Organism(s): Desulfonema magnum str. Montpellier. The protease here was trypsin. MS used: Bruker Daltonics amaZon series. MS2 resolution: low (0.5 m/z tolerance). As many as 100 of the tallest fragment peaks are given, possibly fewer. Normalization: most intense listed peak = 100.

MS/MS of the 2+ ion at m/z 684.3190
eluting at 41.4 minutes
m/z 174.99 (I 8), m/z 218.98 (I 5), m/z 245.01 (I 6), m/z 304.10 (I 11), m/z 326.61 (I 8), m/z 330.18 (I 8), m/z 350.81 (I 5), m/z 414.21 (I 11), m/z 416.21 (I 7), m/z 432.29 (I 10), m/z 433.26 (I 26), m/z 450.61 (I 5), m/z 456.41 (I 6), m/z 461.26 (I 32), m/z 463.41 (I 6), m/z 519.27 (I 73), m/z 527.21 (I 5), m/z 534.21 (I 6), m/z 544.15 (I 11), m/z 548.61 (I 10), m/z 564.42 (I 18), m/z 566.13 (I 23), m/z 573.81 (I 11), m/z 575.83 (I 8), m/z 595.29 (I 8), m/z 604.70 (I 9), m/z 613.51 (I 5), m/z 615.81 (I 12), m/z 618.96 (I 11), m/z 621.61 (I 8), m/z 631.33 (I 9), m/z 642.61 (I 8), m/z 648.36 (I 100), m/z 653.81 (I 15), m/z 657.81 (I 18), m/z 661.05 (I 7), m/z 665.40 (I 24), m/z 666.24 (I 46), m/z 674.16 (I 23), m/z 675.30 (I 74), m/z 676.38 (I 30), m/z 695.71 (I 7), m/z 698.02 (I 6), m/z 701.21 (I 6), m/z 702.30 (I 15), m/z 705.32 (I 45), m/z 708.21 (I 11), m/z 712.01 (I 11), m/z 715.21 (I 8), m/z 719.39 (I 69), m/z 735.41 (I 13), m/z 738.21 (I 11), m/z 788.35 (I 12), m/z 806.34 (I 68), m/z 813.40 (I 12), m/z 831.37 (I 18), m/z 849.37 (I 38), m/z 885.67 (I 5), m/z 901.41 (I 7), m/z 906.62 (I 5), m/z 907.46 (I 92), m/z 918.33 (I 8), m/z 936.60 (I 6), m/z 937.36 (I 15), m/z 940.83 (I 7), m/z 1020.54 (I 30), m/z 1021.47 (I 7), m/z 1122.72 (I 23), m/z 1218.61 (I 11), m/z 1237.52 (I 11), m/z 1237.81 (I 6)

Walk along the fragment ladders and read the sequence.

The precursor m/z of 684.3190 at charge 2+ translates to a neutral mass of 1366.623 Da.

y series, C-terminal end first, starting from the mass of water plus a proton (19.018):
y2 304.10: +285.08 = a gap consistent with E + R, or V + W
y3 432.29: +128.19 = K/Q
y4 519.27: +86.98 = S
y5 648.36: +129.09 = E
y6 719.39: +71.03 = A
y7 806.34: +86.95 = S
y8 907.46: +101.12 = T
y9 1020.54: +113.08 = L/I
Delta (MH+ - last y): 347.09 = an unread stretch

b ladder from the N-terminus, baseline proton = 1.007:
b2 218.98: +217.97 = a gap consistent with A + F, or A + M(+15.99), or M + S
b4 461.26: +242.28 = a gap consistent with E + L/I, or K/Q + N
b ion 849.37: +388.11 = an unread stretch
b ion 936.60: +87.23 = S
End of the b ladder to MH+ - H2O: 413.02 = an unread stretch

Given the precursor mass, the b ion at 218.98 and the y ion at 1020.54 break bonds that are 129.12 apart: E

Partial sequence: <gap 217.97>ELTSAES(K/Q)<gap 285.08>. L is written for L/I.

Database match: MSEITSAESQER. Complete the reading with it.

217.97 = MS (calculated 218.073)
285.08 = ER (calculated 285.144)
The peptide's calculated mass is 1366.603 Da.

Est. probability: 0.99
Matched peaks: 218.98 b2, 304.10 y2, 330.18 b3-18, 414.21 y3-18, 432.29 y3, 433.26 a4, 461.26 b4, 519.27 y4, 534.21 a5, 618.96 y11^2, 631.33 b6-18 or y5-17, 648.36 y5, 675.30 precursor-18^2, 702.30 y6-17 or b7-18, 719.39 y6, 788.35 y7-18, 806.34 y7, 831.37 b8-18, 849.37 b8, 907.46 y8, 918.33 b9-18, 936.60 b9, 1020.54 y9, 1021.47 y9 13C, 1218.61 y11-18